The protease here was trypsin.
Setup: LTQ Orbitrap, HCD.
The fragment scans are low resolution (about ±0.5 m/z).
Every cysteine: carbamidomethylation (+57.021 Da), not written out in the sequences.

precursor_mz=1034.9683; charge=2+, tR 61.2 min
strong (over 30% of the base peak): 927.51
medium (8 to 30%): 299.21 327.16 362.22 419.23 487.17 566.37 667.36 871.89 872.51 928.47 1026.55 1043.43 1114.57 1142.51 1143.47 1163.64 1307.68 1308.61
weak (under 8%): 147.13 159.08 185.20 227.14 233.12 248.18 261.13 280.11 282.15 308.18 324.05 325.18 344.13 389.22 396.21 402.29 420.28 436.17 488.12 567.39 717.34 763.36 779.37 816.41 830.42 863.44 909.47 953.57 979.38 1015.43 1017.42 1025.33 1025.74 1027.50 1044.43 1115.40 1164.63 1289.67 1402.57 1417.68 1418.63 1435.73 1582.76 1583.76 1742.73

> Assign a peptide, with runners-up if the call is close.
  YYCFQGSHVPYTFGGGTK	very strong

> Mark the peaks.
y1 147.13
y2 248.18
y4 362.22
y5 419.23
y6 566.37
y7 667.36
y8 830.42
y9 927.51
y10 1026.55
y11 1163.64
y13 1307.68
y14 1435.73
y15 1582.76
y16 1742.73
y16++ 871.89
b2 327.16
b3 487.17
b8 1043.43
b9 1142.51
b11 1402.57
y4-H2O 344.13
y5-NH3 402.29
y9-H2O 909.47
y13-H2O 1289.67
y14-H2O 1417.68
y14-NH3 1418.63
b8-H2O 1025.33
a2 299.21
a8 1015.43
a9 1114.57
y5 13C 420.28
b3 13C 488.12
y6 13C 567.39
y9 13C 928.47
y10 13C 1027.50
b8 13C 1044.43
b9 13C 1143.47
y11 13C 1164.63
y13 13C 1308.61

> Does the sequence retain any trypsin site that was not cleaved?
No site was missed.

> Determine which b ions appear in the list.
b2, b3, b8, b9 and b11.

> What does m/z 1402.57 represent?
m/z 1402.57 represents b11, namely the first 11 residues (YYCFQGSHVPY), charge 1+.

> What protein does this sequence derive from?
Anti-HIV fusion peptide monocolonal anitbody light chain vFP7.03 (A0A2S0DFH2), residues 91 to 108; number of other genes with the same peptide: 6.